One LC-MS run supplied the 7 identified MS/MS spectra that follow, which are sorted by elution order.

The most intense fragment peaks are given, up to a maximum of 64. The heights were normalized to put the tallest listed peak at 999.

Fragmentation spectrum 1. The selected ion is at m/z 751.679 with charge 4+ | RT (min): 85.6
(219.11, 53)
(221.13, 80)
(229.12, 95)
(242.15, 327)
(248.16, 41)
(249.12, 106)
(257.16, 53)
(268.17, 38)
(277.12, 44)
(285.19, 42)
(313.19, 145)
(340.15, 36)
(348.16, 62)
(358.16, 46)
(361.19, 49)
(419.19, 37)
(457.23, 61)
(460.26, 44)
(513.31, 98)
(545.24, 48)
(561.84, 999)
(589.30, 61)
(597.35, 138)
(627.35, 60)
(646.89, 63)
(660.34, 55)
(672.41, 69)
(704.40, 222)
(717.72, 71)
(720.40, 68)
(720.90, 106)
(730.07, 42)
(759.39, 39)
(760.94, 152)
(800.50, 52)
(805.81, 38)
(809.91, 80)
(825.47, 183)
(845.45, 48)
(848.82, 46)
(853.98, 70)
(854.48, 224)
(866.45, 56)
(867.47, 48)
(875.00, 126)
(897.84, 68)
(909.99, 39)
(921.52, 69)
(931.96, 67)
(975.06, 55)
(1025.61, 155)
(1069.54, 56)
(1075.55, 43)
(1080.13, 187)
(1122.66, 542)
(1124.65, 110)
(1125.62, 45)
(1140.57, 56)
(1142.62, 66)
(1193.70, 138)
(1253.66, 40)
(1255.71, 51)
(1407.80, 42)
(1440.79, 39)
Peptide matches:
  AAVAFEAGKPLSIVELDVAPPQKGEVLVR - 99%
Fragment assignments: 219.11: AF internal | 229.12: VE internal | 242.15: b3 | 249.12: FE-28 internal | 257.16: y2-17 | 268.17: VAP internal | 277.12: FE internal | 285.19: a4 | 313.19: b4 | 340.15: ELD-18 internal | 348.16: AFE internal | 358.16: ELD internal | 419.19: AFEA internal | 457.23: VELD internal | 460.26: b5 | 513.31: y9^2 | 561.84: y10^2 | 589.30: b6 | 597.35: y11^2 | 646.89: y12^2 | 660.34: b7 | 672.41: y6 | 704.40: y13^2 | 760.94: y14^2 | 800.50: y7 | 805.81: y23^3 | 825.47: y15^2 | 845.45: b9 | 848.82: y24^3 | 875.00: y16^2 | 897.84: y25^3 | 921.52: y26^3 | 975.06: y18^2 | 1025.61: y9 | 1080.13: y20^2 | 1122.66: y10 | 1142.62: b12 | 1193.70: y11 | 1255.71: b13 | 1407.80: y13

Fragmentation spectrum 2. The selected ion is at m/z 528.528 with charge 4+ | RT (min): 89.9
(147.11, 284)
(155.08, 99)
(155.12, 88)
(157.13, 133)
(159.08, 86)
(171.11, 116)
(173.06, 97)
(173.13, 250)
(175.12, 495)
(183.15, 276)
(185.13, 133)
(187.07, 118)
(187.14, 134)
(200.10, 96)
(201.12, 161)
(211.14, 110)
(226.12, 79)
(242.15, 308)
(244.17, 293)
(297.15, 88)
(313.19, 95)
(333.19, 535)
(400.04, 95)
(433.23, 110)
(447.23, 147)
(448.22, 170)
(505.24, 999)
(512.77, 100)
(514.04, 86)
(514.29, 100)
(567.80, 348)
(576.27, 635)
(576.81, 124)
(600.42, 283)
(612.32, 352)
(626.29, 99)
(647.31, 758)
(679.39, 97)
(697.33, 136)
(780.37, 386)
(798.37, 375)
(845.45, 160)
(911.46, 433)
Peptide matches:
  DARPDAATLLQAAAVAAGDASR - 99%
Fragment assignments: 159.08: a2 | 171.11: AV internal | 173.06: GD internal | 175.12: y1 | 187.07: b2 | 200.10: QA internal | 242.15: LQ internal | 313.19: LQA internal | 333.19: y3 | 447.23: b9-18^2 | 448.22: y4 | 505.24: y5 | 512.77: b10^2 | 567.80: b11-18^2 | 576.27: y6 | 576.81: b11^2 | 612.32: b12^2 | 626.29: b6 | 647.31: y7 | 697.33: b7 | 780.37: b8-18 | 798.37: b8 | 911.46: b9

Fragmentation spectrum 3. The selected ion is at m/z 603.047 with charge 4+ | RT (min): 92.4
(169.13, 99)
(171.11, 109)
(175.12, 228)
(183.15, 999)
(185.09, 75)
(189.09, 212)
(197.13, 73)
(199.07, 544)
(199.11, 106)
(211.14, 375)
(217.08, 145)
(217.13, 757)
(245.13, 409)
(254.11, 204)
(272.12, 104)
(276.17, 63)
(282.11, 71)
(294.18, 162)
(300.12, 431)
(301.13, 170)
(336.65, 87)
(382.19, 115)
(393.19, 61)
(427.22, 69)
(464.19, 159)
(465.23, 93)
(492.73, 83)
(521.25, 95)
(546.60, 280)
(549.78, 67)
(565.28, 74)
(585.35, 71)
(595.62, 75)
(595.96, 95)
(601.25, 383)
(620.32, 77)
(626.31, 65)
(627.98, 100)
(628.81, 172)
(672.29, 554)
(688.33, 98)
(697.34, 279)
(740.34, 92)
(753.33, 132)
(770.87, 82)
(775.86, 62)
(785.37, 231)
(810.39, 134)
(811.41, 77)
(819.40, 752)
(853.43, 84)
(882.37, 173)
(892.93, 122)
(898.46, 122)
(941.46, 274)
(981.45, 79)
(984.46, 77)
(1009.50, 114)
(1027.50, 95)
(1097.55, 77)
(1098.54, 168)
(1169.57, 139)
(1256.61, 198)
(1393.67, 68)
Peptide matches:
  DTTPLPFPFHSAAELLAHC(cam)ER - 99%
Fragment assignments: 171.11: TP-28 internal | 175.12: y1 | 183.15: PL-28 internal | 189.09: a2 | 199.07: b2-18 | 199.11: TP internal | 211.14: PL internal | 217.08: b2 | 217.13: PF-28 internal | 245.13: PF internal | 254.11: AAE-18 internal | 272.12: AAE internal | 300.12: b3-18 | 301.13: y4^2 | 336.65: y5^2 | 382.19: PFH internal | 393.19: y6^2 | 464.19: y3 | 465.23: y12^3 | 546.60: y14^3 | 549.78: y9^2 | 595.62: y15^3 | 595.96: y15^3+i | 601.25: y4 | 627.98: y16^3 | 628.81: y11^2 | 672.29: y5 | 688.33: y12-18^2 | 697.34: y12^2 | 770.87: y13^2 | 785.37: y6 | 810.39: y14-18^2 | 819.40: y14^2 | 892.93: y15^2 | 898.46: y7 | 941.46: y16^2 | 1027.50: y8 | 1098.54: y9 | 1169.57: y10 | 1256.61: y11 | 1393.67: y12

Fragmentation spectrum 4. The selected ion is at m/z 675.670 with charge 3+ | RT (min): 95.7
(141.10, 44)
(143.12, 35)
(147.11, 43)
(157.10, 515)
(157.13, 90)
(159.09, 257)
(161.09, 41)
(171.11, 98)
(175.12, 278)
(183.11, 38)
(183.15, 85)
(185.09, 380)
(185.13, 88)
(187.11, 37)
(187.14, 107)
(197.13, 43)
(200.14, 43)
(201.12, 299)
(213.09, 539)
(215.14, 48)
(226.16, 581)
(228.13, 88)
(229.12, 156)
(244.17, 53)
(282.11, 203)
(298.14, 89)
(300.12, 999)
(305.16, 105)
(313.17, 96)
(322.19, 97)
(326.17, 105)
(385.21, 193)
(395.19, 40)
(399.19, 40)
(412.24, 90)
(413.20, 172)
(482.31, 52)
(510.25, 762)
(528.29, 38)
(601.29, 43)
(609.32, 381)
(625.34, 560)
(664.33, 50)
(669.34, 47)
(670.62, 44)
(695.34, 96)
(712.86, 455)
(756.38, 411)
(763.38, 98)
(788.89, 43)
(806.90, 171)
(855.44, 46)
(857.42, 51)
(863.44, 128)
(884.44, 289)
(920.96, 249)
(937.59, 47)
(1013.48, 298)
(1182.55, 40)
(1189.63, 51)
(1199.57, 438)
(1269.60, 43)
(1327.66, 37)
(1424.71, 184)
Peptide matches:
  SPDLSTPKWEQFVGMFR - 99%
Fragment assignments: 157.10: a2 | 159.09: imm(W) | 175.12: y1 | 183.11: LS-18 internal | 185.09: b2 | 201.12: LS internal | 213.09: PD internal | 226.16: PK internal | 229.12: DL internal | 282.11: b3-18 | 300.12: b3 | 305.16: y5^2 | 322.19: y2 | 326.17: PDL internal | 385.21: a4 | 395.19: b4-18 | 412.24: PKW internal | 413.20: b4 | 510.25: y4 | 601.29: b6 | 609.32: y5 | 664.33: y10^2 | 669.34: PKWEQ internal | 712.86: y11^2 | 756.38: y6 | 763.38: y12^2 | 806.90: y13^2 | 863.44: y14^2 | 884.44: y7 | 920.96: y15^2 | 1013.48: y8 | 1182.55: y9-17 | 1199.57: y9 | 1269.60: b11 | 1327.66: y10 | 1424.71: y11

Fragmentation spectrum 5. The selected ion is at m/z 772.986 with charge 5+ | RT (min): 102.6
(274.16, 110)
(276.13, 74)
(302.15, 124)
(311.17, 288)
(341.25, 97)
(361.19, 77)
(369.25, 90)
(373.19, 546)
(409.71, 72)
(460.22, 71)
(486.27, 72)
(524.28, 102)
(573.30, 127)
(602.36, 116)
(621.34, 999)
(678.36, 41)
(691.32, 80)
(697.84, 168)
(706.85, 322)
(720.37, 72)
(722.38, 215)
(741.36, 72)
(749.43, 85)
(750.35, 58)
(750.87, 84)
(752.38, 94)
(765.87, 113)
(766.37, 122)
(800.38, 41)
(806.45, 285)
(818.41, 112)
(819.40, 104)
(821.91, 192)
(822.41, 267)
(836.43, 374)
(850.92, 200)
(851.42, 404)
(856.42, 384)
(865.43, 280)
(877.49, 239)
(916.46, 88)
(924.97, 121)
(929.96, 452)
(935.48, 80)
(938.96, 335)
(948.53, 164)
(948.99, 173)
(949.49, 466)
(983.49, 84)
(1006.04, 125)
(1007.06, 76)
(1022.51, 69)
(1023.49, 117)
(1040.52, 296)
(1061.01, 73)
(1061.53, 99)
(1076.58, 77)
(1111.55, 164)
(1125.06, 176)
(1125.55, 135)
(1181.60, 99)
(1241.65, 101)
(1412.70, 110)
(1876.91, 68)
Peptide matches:
  IAALLDEGHAHLGSAGESFPFQLSPGFAGFNTPTTFR - 90%
Fragment assignments: 276.13: FQ internal | 302.15: PGF internal | 311.17: y5^2 | 341.25: a4 | 369.25: b4 | 373.19: PFQ internal | 409.71: y7-18^2 | 460.22: FNTP internal | 486.27: PFQL internal | 524.28: y4 | 573.30: PFQLS internal | 621.34: y5 | 697.84: y13-18^2 | 706.85: y13^2 | 722.38: y6 | 741.36: y14-18^2 | 818.41: y7-18 | 819.40: y7-17 | 821.91: b17^2 | 822.41: b17^2+i | 836.43: y7 | 856.42: b18-18^2 | 865.43: b18^2 | 929.96: b19-18^2 | 938.96: b19^2 | 983.49: y8 | 1022.51: y9-18 | 1023.49: y9-17 | 1040.52: y9 | 1061.01: b21^2 | 1111.55: y10 | 1125.06: b22^2 | 1181.60: b23^2 | 1412.70: y13 | 1876.91: b19

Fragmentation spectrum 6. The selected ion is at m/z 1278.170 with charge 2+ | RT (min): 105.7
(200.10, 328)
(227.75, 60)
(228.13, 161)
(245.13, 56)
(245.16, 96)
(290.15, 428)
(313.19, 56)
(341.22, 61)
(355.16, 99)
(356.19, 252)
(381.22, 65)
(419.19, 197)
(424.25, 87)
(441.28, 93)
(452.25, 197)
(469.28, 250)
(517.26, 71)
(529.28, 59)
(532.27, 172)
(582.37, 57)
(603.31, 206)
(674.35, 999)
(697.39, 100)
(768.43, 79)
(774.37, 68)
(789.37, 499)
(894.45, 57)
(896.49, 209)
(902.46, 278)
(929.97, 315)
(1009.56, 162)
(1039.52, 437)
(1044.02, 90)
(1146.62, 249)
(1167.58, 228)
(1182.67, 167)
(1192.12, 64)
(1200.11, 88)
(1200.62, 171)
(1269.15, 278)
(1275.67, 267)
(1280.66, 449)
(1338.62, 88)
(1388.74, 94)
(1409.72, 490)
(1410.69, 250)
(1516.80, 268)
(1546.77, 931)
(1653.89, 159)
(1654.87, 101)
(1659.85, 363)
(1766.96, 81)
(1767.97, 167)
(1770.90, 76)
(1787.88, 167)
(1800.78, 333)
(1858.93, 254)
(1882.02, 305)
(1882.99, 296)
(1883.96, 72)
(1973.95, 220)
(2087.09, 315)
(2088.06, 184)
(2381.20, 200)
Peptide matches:
  GVAQILDAQIHELQHIDAAIEDR - 99%
Fragment assignments: 200.10: AQ internal | 228.13: b3 | 290.15: y2 | 313.19: AQI internal | 356.19: b4 | 419.19: y3 | 441.28: a5 | 452.25: b5-17 | 469.28: b5 | 532.27: y4 | 582.37: b6 | 603.31: y5 | 674.35: y6 | 697.39: b7 | 768.43: b8 | 789.37: y7 | 894.45: y15^2 | 896.49: b9 | 902.46: y8 | 929.97: y16^2 | 1009.56: b10 | 1039.52: y9 | 1044.02: y18^2 | 1146.62: b11 | 1167.58: y10 | 1200.11: y21^2 | 1200.62: y21^2+i | 1269.15: precursor-18^2 | 1275.67: b12 | 1280.66: y11 | 1388.74: b13 | 1409.72: y12 | 1516.80: b14 | 1546.77: y13 | 1653.89: b15 | 1659.85: y14 | 1766.96: b16 | 1767.97: b16+i | 1770.90: y15-17 | 1787.88: y15 | 1858.93: y16 | 1973.95: y17 | 2087.09: y18 | 2381.20: b22

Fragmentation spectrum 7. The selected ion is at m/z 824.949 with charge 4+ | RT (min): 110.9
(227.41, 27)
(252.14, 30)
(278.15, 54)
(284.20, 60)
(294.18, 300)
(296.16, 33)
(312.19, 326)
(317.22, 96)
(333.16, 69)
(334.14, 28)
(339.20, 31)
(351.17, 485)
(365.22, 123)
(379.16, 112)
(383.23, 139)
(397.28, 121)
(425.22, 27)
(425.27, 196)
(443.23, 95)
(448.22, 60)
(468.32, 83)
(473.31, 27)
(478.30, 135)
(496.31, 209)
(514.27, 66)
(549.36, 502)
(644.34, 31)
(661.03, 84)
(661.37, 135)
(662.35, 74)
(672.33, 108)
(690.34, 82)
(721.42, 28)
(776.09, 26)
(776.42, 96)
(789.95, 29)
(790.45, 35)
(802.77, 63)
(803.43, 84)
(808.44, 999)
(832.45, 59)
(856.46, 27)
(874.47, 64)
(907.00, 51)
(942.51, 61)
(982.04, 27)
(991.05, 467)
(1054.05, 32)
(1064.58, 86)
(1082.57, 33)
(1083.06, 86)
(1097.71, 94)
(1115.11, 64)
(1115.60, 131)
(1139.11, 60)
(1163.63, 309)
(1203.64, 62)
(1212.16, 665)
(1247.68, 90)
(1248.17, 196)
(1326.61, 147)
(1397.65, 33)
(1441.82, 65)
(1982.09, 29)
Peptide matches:
  ASGYPTIIAPPTFPASFHSAADLRELLGVGIK - 90%
Fragment assignments: 278.15: PPT-18 internal | 284.20: LLG internal | 294.18: PTI-18 internal | 296.16: PPT internal | 312.19: PTI internal | 317.22: y3 | 351.17: a4 | 379.16: b4 | 425.27: PTII internal | 443.23: PPTF internal | 473.31: y5 | 496.31: PTIIA internal | 514.27: DLRE internal | 549.36: y10^2 | 661.03: y19^3 | 661.37: y19^3+i | 662.35: a7 | 672.33: b7-18 | 690.34: b7 | 721.42: y14^2 | 776.09: y22^3 | 789.95: y15^2 | 803.43: b8 | 808.44: y23^3 | 856.46: b9-18 | 874.47: b9 | 907.00: y17^2 | 942.51: y18^2 | 982.04: y19-18^2 | 991.05: y19^2 | 1064.58: y20^2 | 1097.71: y10 | 1115.11: y21^2 | 1115.60: y21^2+i | 1163.63: y22^2 | 1203.64: y23-17^2 | 1212.16: y23^2 | 1247.68: y24^2 | 1441.82: y14

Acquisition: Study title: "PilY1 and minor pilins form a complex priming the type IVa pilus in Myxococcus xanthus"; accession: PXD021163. The analysed material came from Myxococcus xanthus DK 1622. Experimental condition: strain: DK1622 derivative. The digest was prepared with trypsin. Spectra were acquired on Q Exactive.